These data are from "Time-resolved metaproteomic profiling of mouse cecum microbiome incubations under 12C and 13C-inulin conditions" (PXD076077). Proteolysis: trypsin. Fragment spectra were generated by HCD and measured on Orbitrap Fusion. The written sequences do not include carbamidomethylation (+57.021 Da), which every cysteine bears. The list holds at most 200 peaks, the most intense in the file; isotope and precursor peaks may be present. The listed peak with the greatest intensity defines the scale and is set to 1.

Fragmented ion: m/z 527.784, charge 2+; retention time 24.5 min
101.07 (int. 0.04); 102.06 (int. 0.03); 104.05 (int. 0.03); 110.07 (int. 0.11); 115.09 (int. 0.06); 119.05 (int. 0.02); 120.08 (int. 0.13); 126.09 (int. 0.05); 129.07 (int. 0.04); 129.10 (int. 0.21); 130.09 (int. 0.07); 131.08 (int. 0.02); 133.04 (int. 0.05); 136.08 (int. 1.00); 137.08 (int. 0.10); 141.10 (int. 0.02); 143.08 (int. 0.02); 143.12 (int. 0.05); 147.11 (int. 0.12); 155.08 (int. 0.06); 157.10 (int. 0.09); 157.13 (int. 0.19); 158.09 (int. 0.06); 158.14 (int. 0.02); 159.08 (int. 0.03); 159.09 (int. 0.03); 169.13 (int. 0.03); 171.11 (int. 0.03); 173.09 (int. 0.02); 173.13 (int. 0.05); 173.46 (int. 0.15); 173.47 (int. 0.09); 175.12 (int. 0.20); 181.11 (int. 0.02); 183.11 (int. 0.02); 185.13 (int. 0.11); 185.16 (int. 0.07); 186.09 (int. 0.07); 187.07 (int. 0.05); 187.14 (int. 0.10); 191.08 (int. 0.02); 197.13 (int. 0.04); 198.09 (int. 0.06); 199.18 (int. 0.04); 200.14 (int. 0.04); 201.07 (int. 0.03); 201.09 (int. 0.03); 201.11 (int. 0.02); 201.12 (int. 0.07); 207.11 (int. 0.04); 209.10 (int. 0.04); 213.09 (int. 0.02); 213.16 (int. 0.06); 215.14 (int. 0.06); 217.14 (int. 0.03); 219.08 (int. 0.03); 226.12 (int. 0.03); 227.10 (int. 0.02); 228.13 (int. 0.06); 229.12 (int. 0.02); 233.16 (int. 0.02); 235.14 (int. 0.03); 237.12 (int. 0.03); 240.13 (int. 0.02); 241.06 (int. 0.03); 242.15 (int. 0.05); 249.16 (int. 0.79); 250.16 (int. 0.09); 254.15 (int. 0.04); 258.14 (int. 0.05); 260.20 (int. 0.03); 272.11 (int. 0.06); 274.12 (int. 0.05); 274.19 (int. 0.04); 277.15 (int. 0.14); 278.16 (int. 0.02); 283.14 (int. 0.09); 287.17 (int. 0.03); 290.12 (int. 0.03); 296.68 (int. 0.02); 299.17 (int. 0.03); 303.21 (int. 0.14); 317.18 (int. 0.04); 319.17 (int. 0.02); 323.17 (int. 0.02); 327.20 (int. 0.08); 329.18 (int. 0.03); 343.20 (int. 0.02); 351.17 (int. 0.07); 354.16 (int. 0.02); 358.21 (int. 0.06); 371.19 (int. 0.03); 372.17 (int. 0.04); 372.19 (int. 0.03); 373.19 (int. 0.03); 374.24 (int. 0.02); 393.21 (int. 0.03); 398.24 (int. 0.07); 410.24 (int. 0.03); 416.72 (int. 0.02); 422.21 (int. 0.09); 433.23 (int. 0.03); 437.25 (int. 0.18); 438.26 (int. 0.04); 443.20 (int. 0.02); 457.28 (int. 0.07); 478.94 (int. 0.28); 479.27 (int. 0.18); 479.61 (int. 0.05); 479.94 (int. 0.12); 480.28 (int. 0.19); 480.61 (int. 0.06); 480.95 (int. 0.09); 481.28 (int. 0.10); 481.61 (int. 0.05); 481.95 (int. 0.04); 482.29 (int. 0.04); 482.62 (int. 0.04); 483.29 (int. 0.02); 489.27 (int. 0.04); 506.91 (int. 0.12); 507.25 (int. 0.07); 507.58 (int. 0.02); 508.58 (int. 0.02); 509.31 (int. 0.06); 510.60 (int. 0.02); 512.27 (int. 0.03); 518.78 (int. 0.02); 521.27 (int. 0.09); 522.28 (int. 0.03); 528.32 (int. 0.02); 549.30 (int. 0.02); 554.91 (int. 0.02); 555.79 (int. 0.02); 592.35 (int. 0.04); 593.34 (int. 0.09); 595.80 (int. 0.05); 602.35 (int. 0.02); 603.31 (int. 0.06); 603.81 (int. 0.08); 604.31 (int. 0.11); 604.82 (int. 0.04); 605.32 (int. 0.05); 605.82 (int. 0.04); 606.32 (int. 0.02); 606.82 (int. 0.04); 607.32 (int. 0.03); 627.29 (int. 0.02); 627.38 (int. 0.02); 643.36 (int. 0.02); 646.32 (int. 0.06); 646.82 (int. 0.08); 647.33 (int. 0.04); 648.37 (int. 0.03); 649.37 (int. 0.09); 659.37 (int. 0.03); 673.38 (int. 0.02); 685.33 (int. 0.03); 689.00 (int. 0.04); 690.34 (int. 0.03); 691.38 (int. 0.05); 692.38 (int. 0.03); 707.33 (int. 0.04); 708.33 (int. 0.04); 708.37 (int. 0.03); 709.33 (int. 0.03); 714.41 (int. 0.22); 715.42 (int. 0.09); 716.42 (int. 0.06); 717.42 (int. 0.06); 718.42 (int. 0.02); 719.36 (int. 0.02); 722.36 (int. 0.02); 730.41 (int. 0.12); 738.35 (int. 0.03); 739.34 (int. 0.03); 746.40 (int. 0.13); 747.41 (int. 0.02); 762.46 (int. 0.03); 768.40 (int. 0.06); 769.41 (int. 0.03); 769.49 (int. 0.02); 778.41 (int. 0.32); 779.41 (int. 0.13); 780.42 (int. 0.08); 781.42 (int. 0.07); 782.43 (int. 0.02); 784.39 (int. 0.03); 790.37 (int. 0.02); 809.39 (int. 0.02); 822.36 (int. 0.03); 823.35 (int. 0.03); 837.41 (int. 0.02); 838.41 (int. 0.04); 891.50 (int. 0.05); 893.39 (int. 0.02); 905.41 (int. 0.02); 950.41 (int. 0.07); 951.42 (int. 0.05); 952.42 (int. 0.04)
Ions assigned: 104.05 immonium M | 129.10 y1-H2O | 130.09 y1-NH3 | 136.08 immonium Y | 137.08 immonium Y M+1 | 147.11 y1 | 228.13 int. VAG | 240.13 int. LSG-H2O | 249.16 a2 | 250.16 a2 M+1 | 258.14 int. LSG | 277.15 b2 | 278.16 b2 M+1 | 287.17 y3-CH4SO | 351.17 y3 | 358.21 y4-CH4SO | 422.21 y4 | 437.25 y9-H2O²⁺ | 457.28 y5-CH4SO | 518.78 parent-H2O²⁺ | 521.27 y5 | 522.28 y5 M+1 | 627.38 y7-CH4SO | 691.38 y7 | 692.38 y7 M+1 | 714.41 y8-CH4SO | 715.42 y8-CH4SO M+1 | 716.42 y8-CH4SO M+2 | 717.42 y8-CH4SO M+3 | 778.41 y8 | 779.41 y8 M+1 | 780.42 y8 M+2 | 781.42 y8 M+3 | 891.50 y9
Suggested sequence: YLSGIVAGM[Oxidation]K
Assignment confidence: 0.99
Other possibilities: nothing close
PTMs: oxidation on M9
Formula: C47H79N11O14S
Calculated mass: 1053.5529 Da
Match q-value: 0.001
Measured neutral mass: 1053.553 Da